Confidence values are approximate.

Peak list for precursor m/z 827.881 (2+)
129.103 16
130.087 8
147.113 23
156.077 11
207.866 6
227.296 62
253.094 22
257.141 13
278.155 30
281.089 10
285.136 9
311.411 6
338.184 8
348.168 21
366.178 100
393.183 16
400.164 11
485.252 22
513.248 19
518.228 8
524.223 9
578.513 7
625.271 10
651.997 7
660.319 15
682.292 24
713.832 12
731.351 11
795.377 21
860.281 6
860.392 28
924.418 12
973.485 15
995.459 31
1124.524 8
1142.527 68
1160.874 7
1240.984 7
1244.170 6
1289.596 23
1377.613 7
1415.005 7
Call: LDHFFAELGTMDMK, probability 0.99
Formula: C74H111N17O22S2 | Intensity explained: 80% | Measured neutral mass: 1653.747 Da | Termini: one end was not made by the enzyme
Marked peaks: {"y1-H2O": 129.103, "y1-NH3": 130.087, "y1": 147.113, "int DH": 253.094, "int HF-CO": 257.141, "y2": 278.155, "int HF": 285.136, "a3": 338.184, "b3-H2O": 348.168, "b3": 366.178, "y3": 393.183, "int DHF": 400.164, "a4": 485.252, "b4": 513.248, "y4": 524.223, "y5": 625.271, "b5": 660.319, "y6": 682.292, "y12++": 713.832, "b6": 731.351, "y7": 795.377, "b7": 860.392, "y8": 924.418, "b8": 973.485, "y9": 995.459, "y10-H2O": 1124.524, "y10": 1142.527, "y11": 1289.596, "b12": 1377.613}

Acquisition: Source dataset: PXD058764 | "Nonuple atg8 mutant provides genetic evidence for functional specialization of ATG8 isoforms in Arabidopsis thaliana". The sample comes from Arabidopsis thaliana. The sample: strain: Col-0; material: seedlings, 7-day-old; extract: streptavidin pull-down of biotinylated proteins, on-bead trypsin digest. The proteins had been digested by trypsin. MS2 spectra: HCD, acquired on Orbitrap Exploris 480.